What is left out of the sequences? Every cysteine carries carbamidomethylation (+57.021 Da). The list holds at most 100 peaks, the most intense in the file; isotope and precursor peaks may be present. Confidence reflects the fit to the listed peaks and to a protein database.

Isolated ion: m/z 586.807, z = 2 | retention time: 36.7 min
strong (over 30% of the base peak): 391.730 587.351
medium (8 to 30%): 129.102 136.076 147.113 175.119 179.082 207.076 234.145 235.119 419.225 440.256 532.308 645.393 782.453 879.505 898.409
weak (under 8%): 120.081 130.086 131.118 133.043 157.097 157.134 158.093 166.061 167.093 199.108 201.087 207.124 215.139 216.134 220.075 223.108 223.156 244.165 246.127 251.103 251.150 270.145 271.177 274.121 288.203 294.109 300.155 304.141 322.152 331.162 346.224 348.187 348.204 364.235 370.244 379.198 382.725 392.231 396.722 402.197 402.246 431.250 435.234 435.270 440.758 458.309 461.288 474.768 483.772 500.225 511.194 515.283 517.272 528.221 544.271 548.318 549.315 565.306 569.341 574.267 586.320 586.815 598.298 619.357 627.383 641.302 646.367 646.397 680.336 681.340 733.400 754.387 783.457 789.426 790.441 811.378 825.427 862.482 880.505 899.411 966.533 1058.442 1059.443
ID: [Carbamyl]-YSPHLLANSK (99%)
Formula: C52H81N15O16
Intensity explained: 55%
Protein match: Adenosine deaminase (ADA, P00813)
Residues: 102-111
Precursor neutral mass: 1171.599 Da
Residues the ladder does not order: none
Peak identities: 147.113 is y1; 234.145 is y2; 348.187 is y3; 419.225 is y4; 532.308 is y5; 645.393 is y6; 782.453 is y7; 391.730 is y7^2; 879.505 is y8; 440.256 is y8^2; 966.533 is y9; 483.772 is y9^2; 207.076 is b1; 294.109 is b2; 528.221 is b4; 641.302 is b5; 754.387 is b6; 825.427 is b7; 129.102 is y1-H2O; 130.086 is y1-NH3; 216.134 is y2-H2O; 331.162 is y3-NH3; 402.197 is y4-NH3; 515.283 is y5-NH3; 627.383 is y6-H2O; 382.725 is y7-H2O^2; 862.482 is y8-NH3; 431.250 is y8-H2O^2; 474.768 is y9-H2O^2; 179.082 is a1; 500.225 is a4; 207.124 is int(PH-CO); 223.156 is int(HL-CO); 235.119 is int(PH); 251.150 is int(HL); 304.141 is int(SPH-H2O); 322.152 is int(SPH); 348.204 is int(PHL); 364.235 is int(HLL); 435.234 is int(SPHL); 435.270 is int(HLLA); 461.288 is int(PHLL); 646.367 is int(PHLLAN); 136.076 is Y immonium; 392.231 is y7^2 isotope; 440.758 is y8^2 isotope; 646.397 is y6 isotope; 783.457 is y7 isotope; 880.505 is y8 isotope

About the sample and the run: Organism of origin: Homo sapiens. Sample conditions: clinical group: histologically normal; time: adult; material: CD4+ T cells; extract: basic reversed-phase peptide fractionation; method: basic reversed-phase fractionation, LTQ Orbitrap Elite; fraction: 06. Digestion: trypsin. Peptides were fragmented with HCD.